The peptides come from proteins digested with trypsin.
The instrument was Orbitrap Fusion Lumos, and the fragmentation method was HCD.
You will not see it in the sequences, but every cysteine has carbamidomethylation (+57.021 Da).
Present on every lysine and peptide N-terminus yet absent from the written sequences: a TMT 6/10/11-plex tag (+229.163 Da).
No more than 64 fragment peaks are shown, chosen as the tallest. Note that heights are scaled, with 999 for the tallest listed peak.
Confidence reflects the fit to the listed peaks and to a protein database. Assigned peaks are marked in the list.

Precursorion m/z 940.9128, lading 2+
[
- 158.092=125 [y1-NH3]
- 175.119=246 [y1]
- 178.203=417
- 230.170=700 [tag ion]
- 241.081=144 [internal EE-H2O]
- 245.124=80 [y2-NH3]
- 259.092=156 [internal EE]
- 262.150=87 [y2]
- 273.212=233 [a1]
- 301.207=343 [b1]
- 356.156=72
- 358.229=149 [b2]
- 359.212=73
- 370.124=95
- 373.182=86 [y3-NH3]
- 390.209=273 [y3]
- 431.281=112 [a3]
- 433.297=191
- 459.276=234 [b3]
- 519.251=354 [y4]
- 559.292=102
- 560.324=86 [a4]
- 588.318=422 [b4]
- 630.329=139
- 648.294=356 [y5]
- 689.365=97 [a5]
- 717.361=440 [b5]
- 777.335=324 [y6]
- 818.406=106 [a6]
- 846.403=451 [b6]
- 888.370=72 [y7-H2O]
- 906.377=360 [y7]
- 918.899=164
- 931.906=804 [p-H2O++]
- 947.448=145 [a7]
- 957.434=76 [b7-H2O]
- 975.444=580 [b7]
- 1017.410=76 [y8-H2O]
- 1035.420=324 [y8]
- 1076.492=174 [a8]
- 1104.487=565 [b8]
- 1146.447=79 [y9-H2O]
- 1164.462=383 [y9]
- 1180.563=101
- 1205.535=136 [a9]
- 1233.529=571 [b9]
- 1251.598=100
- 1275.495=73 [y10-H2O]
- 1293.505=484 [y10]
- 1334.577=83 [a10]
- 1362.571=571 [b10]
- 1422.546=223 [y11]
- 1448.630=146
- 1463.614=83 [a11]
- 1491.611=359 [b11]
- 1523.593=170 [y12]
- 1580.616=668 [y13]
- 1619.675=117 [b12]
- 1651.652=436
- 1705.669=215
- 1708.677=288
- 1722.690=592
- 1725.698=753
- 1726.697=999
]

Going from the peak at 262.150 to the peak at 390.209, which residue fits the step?
Difference 128.059, in line with glutamine (Q) (residue mass 128.059).

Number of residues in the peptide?
Residue count: 14.

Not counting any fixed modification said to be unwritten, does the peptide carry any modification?
No.

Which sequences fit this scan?
1) AGTEEEEEEEEQSR [confident, 99%]
Probable second peptide in the scan: EEAAAGSGSTGEGDGK [z=2] - y2 433.30, b3 559.29, b4 630.33, y11 1180.56, y12 1251.60, b14 1448.63